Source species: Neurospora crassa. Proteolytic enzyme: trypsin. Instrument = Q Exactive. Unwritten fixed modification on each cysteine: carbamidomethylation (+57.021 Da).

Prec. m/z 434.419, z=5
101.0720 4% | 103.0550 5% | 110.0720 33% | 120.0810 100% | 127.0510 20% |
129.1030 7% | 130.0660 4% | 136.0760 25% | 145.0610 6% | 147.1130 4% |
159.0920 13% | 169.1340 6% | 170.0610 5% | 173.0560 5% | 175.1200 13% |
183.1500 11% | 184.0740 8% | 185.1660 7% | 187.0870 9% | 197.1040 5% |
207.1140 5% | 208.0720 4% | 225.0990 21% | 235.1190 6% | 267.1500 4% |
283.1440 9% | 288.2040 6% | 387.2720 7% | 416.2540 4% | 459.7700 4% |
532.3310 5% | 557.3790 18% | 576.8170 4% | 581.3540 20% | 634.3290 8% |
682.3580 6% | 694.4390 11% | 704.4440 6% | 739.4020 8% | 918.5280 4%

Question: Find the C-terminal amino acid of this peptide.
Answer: R, arginine.

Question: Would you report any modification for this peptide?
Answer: The answer is no.

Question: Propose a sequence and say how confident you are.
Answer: {"GDFFSHPIDSFSHLGHVIR": "99%"}

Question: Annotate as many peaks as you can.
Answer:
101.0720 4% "unassigned" | 103.0550 5% "unassigned" | 110.0720 33% "imm H" | 120.0810 100% "imm F" | 127.0510 20% "unassigned" |
129.1030 7% "unassigned" | 130.0660 4% "unassigned" | 136.0760 25% "unassigned" | 145.0610 6% "a2" | 147.1130 4% "unassigned" |
159.0920 13% "unassigned" | 169.1340 6% "unassigned" | 170.0610 5% "unassigned" | 173.0560 5% "b2" | 175.1200 13% "y1" |
183.1500 11% "unassigned" | 184.0740 8% "unassigned" | 185.1660 7% "unassigned" | 187.0870 9% "unassigned" | 197.1040 5% "internal SH-CO" |
207.1140 5% "unassigned" | 208.0720 4% "unassigned" | 225.0990 21% "internal SH" | 235.1190 6% "internal HP" | 267.1500 4% "unassigned" |
283.1440 9% "unassigned" | 288.2040 6% "y2" | 387.2720 7% "y3" | 416.2540 4% "y7^2+" | 459.7700 4% "y8^2+" |
532.3310 5% "unassigned" | 557.3790 18% "unassigned" | 576.8170 4% "y10^2+" | 581.3540 20% "y5" | 634.3290 8% "y11^2+" |
682.3580 6% "y12-NH3^2+" | 694.4390 11% "y6" | 704.4440 6% "unassigned" | 739.4020 8% "y13^2+" | 918.5280 4% "y8"

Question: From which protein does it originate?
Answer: Uncharacterized protein (NCU01807, Q1K541), residues 149 to 167.

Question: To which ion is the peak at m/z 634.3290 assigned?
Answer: m/z 634.3290 is labelled y11^2+, which refers to the last 11 residues (DSFSHLGHVIR), charge 2+.

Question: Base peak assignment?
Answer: m/z: 120.0810 | Ion: imm F | Description: the immonium ion of phenylalanine